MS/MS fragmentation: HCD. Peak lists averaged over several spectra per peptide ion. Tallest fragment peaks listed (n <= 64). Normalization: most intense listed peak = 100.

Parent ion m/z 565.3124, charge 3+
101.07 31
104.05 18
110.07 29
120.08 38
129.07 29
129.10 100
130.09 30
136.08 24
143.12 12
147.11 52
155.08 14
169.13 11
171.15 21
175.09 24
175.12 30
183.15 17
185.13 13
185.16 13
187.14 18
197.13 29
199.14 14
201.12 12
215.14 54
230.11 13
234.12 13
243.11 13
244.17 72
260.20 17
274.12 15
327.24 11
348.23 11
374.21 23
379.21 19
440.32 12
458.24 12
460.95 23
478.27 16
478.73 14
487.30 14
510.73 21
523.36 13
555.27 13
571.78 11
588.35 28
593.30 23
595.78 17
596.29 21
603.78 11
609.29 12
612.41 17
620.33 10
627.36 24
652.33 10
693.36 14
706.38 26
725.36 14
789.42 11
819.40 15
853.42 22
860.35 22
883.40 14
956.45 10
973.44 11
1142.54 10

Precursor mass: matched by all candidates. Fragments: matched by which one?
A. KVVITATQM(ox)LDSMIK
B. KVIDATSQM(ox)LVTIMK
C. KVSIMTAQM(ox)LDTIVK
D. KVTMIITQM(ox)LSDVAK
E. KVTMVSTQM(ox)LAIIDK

Answer: A, KVVITATQM(ox)LDSMIK.

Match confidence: near certain, 99%
Matched peaks:
m/z 147.11: y1 +K
m/z 260.20: y2 +I
m/z 478.27: y4 +SM
m/z 593.30: y5 +D
m/z 706.38: y6 +L
m/z 853.42: y7 +M(ox)
m/z 327.24: b3 +KVV
m/z 440.32: b4 +I
m/z 612.41: b6 +TA
m/z 129.10: y1-H2O
m/z 130.09: y1-NH3
m/z 374.21: y3-NH3
m/z 789.42: y7-CH4SO
m/z 523.36: b5-H2O
m/z 348.23: b7-H2O++
m/z 101.07: Imm-Q
m/z 104.05: Imm-M